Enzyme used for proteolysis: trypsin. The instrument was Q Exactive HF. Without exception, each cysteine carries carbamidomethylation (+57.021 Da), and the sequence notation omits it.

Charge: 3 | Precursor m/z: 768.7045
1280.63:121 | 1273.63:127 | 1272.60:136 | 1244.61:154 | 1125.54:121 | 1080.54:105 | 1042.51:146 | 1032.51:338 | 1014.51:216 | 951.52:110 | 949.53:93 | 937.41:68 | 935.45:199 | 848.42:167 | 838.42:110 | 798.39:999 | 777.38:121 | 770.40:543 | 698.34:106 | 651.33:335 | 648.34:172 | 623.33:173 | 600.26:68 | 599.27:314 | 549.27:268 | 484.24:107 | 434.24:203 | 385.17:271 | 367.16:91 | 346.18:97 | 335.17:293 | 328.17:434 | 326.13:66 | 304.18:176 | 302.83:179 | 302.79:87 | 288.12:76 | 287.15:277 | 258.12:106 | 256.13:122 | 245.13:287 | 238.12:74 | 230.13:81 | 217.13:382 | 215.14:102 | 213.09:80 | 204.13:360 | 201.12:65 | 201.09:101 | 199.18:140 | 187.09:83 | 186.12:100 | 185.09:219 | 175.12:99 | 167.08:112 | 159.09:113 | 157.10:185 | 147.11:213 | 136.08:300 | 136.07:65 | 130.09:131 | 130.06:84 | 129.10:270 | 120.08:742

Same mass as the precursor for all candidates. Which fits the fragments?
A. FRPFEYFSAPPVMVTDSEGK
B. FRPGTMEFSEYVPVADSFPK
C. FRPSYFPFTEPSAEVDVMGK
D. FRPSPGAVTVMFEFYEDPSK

Option: C; peptide: FRPSYFPFTEPSAEVDVMGK. b and y ions matched in the spectrum: 3 for A, 2 for B, 15 for C and 2 for D.

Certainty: almost certain, 99%
What each peak is: 120.08 F immonium, 129.10 y1-H2O, 130.09 y1-NH3, 136.08 Y immonium, 147.11 y1, 157.10 internal PS-CO, 167.08 internal PS-H2O, 185.09 internal PS, 186.12 y2-H2O, 201.09 internal AE, 204.13 y2, 217.13 internal FP-CO, 238.12 internal PSA-H2O, 245.13 internal FP, 256.13 internal PSA, 287.15 b2-NH3, 288.12 internal SAE, 304.18 b2, 328.17 internal PFT-H2O, 335.17 y3, 346.18 internal PFT, 385.17 internal EPSA, 434.24 y4, 484.24 internal PSAEV, 549.27 y5, 599.27 internal PSAEVD, 623.33 a5, 648.34 y6, 651.33 b5, 770.40 a6, 777.38 y7, 798.39 b6, 848.42 y8, 935.45 y9, 1032.51 y10, 1042.51 b8, 1125.54 b9-H2O, 1244.61 a10, 1272.60 b10